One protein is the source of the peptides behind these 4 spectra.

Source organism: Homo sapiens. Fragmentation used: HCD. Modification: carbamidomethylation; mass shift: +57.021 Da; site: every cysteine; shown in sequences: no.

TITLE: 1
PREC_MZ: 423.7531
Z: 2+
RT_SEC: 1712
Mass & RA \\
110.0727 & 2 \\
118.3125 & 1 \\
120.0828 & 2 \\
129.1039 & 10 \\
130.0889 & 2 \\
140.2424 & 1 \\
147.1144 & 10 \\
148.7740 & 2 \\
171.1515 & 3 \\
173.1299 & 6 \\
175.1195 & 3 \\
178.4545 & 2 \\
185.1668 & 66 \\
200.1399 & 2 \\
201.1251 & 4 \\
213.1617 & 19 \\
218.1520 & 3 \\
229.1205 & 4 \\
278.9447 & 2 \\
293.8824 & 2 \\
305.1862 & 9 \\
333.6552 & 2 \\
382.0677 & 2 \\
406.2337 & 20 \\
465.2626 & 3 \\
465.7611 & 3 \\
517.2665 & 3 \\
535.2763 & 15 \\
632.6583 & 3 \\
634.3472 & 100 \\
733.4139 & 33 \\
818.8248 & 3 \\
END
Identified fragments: 634.3472 (y6); 185.1668 (a2); 733.4139 (y7); 406.2337 (y4); 213.1617 (b2); 535.2763 (y5); 147.1144 (y1); 129.1039 (y1-H2O); 305.1862 (y3); 229.1205 (VE internal); 201.1251 (y2-NH3); 517.2665 (y5-H2O); 218.1520 (y2); 200.1399 (y2-H2O); 130.0889 (y1-NH3)
Candidate peptides:
1. IVVETSAK | 99%

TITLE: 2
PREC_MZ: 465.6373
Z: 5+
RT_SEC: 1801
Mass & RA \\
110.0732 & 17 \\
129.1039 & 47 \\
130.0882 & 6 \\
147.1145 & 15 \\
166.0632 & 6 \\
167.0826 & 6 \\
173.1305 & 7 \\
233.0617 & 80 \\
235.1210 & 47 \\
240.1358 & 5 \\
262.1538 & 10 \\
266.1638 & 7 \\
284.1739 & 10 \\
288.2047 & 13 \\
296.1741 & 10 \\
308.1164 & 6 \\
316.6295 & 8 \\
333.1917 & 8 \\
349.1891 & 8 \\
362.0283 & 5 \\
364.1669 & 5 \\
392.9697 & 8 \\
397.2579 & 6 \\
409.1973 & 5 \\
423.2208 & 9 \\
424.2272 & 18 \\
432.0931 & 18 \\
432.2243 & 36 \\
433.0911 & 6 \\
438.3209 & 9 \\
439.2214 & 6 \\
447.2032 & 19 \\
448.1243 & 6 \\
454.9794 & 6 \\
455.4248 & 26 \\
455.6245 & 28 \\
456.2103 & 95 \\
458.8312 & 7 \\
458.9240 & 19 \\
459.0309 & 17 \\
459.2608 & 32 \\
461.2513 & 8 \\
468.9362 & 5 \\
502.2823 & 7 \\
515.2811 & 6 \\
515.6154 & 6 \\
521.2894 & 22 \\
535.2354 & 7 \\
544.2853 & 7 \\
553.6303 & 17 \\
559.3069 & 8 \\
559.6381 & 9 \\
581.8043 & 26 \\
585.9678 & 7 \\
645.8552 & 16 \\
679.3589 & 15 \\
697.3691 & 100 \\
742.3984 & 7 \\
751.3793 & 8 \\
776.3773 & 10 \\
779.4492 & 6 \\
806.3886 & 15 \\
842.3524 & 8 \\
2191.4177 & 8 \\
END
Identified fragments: 235.1210 (b2); 581.8043 (y10^2+); 521.2894 (y14^3+); 110.0732 (immonium H); 645.8552 (y11^2+); 806.3886 (y7); 262.1538 (y2); 559.6381 (y15^3+ isotope); 316.6295 (b6-NH3^2+); 751.3793 (b14-NH3^2+); 333.1917 (y3); 461.2513 (y4); 559.3069 (y15^3+); 502.2823 (y13^3+); 535.2354 (b5); 364.1669 (b3)
Candidate peptides:
1. PHENGNNGTIKVEKPTM[Oxidation]QASR | 99%

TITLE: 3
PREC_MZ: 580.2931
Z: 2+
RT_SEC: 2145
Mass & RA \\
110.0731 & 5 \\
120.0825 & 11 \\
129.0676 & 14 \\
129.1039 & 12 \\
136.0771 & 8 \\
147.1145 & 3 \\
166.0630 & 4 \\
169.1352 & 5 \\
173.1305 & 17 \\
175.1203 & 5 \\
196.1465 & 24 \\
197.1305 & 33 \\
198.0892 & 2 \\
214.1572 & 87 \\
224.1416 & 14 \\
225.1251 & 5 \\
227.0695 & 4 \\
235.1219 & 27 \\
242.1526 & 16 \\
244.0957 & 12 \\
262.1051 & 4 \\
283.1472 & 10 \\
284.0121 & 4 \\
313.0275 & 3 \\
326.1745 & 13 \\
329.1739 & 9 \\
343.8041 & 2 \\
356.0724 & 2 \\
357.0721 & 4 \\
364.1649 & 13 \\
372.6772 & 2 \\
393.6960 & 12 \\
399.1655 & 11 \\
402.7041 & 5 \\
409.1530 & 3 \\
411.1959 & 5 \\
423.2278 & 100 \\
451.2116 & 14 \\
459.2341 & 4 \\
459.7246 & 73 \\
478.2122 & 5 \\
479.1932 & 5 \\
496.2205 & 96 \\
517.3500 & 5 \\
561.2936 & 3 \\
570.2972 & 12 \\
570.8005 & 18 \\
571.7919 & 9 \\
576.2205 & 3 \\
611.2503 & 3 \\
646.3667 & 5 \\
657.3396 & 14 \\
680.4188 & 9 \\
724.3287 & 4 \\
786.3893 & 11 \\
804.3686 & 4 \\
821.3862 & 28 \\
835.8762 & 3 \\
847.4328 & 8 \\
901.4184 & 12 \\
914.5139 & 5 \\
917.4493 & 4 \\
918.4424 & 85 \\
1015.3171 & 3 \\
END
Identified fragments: 423.2278 (PPLD internal); 496.2205 (y4); 214.1572 (a2); 918.4424 (y8); 459.7246 (y8^2+); 821.3862 (y7); 235.1219 (PH internal); 242.1526 (b2); 451.2116 (y8-NH3^2+); 224.1416 (b2-H2O); 657.3396 (PPLDPH internal); 326.1745 (PLD internal); 364.1649 (PHE internal); 244.0957 (y2-H2O); 901.4184 (y8-NH3); 399.1655 (y3); 411.1959 (y7^2+); 479.1932 (y4-NH3); 110.0731 (immonium H); 225.1251 (b2-NH3); 478.2122 (y4-H2O); 646.3667 (b6-H2O); 724.3287 (y6); 804.3686 (y7-NH3); 262.1051 (y2); 611.2503 (y5)
Candidate peptides:
1. QIPPLDPHEN | 99%

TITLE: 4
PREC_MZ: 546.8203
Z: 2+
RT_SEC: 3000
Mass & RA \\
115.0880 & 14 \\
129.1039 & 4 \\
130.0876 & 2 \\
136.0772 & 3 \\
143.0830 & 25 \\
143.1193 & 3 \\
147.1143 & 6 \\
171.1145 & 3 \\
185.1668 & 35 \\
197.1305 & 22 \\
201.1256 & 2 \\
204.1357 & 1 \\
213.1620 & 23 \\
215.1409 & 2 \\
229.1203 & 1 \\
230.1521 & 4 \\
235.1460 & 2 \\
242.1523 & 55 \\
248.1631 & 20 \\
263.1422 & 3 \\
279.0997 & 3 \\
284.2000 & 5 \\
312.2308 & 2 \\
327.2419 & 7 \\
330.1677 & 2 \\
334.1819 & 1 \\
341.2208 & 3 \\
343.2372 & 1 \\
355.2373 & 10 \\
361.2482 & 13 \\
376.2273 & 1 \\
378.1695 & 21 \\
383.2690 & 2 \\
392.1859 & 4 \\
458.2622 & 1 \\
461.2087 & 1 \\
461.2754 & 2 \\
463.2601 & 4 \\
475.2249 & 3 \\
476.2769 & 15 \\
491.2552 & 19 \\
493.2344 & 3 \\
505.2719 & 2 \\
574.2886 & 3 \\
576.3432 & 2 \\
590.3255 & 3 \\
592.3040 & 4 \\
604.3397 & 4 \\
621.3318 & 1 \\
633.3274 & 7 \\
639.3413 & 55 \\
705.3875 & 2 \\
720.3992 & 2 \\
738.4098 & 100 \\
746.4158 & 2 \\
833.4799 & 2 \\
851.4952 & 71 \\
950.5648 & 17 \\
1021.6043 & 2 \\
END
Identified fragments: 738.4098 (y6); 851.4952 (y7); 242.1523 (b3); 639.3413 (y5); 185.1668 (VI-CO internal); 143.0830 (b2); 213.1620 (VI internal); 197.1305 (IT-H2O internal); 378.1695 (VYD internal); 248.1631 (y2); 491.2552 (IVYD internal); 950.5648 (y8); 476.2769 (y4); 115.0880 (a2); 361.2482 (y3); 355.2373 (b4); 327.2419 (a4); 147.1143 (y1); 284.2000 (AVI internal); 129.1039 (y1-H2O); 392.1859 (YDI internal); 230.1521 (y2-H2O); 493.2344 (YDIT internal); 279.0997 (YD internal); 171.1145 (AV internal); 136.0772 (immonium Y); 143.1193 (AV-CO internal); 263.1422 (VY internal); 312.2308 (VIV internal); 1021.6043 (y9); 235.1460 (VY-CO internal); 130.0876 (y1-NH3); 720.3992 (y6-H2O); 330.1677 (DIT internal); 201.1256 (DI-CO internal); 215.1409 (IT internal); 383.2690 (AVIV internal); 833.4799 (y7-H2O); 621.3318 (y5-H2O); 376.2273 (IVY internal); 343.2372 (y3-H2O); 229.1203 (DI internal); 458.2622 (y4-H2O)
Candidate peptides:
1. AAVIVYDITK | 99%

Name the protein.
Ras-related protein Rab-31 (RAB31, Q13636).

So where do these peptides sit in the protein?
AAVIVYDITK (81-90), IVVETSAK (144-151), QIPPLDPHEN (166-175), PHENGNNGTIKVEKPTMQASR (172-192).

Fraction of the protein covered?
A total of 45 of 195 residues (23%).